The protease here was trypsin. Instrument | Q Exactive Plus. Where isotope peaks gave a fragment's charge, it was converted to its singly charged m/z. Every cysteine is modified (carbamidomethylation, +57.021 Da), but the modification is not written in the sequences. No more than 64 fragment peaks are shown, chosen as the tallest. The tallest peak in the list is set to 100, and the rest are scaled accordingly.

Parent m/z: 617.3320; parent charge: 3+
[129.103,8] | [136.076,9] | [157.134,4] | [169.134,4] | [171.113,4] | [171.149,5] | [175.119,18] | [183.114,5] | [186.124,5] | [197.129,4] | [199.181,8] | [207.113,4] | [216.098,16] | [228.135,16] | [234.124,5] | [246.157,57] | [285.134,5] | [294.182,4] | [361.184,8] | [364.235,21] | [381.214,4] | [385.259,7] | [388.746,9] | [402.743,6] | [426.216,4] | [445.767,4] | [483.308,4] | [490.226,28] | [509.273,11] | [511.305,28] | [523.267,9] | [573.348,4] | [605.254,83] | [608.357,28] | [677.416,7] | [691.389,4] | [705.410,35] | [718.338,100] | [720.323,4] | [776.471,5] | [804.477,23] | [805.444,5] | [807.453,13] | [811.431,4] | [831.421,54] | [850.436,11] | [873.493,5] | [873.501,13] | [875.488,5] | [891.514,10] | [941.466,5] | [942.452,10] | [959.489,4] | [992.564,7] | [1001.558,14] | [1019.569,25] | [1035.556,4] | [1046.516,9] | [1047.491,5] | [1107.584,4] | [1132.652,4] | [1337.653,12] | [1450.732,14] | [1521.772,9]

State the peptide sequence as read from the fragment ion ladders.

The precursor m/z of 617.3320 at charge 3+ translates to a neutral mass of 1848.974 Da.

y ladder (C-terminus first), start = water + proton (19.018):
y1 175.119: +156.101 = R
y2 246.157: +71.038 = A
y3 361.184: +115.027 = D
y4 490.226: +129.042 = E
y5 605.254: +115.028 = D
y6 718.338: +113.084 = L/I
y7 831.421: +113.083 = L/I
y8 959.489: +128.068 = Q
y9 1046.516: +87.027 = S
Subtracting the last y ion from MH+: 803.47 = a gap, not read here

b ions, from the N-terminus, starting at a proton (1.007):
b(n) 364.235: +363.228 = a gap, not read here
b(n) 511.305: +147.070 = F
b(n) 608.357: +97.052 = P
b(n) 705.410: +97.053 = P
b(n) 804.477: +99.067 = V
b(n) 891.514: +87.037 = S
b(n) 1019.569: +128.055 = Q
b(n) 1132.652: +113.083 = L/I

That gives [gap 363.228]FPPVSQLLDEDAR; these steps do not settle the rest. Any L could be I.

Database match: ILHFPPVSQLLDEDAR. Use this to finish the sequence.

363.228: ILH, 363.227 by calculation
Its calculated mass is 1848.973 Da, and the precursor gives 1848.974.

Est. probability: 99%
Assignments:
175.119: y1+
246.157: y2+
361.184: y3+
490.226: y4+
605.254: y5+
718.338: y6+
831.421: y7+
959.489: y8+
1046.516: y9+
364.235: b3+
511.305: b4+
608.357: b5+
705.410: b6+
804.477: b7+
402.743: b7++
891.514: b8+
1019.569: b9+
1132.652: b10+
941.466: y8-H2O+
942.452: y8-NH3+
873.501: b8-H2O+
1001.558: b9-H2O+
199.181: a2+
483.308: a4+
677.416: a6+
169.134: int(PV-CO)
197.129: int(PV)
216.098: int(SQ)
285.134: int(HF)
294.182: int(PPV)
381.214: int(PPVS)
509.273: int(PPVSQ)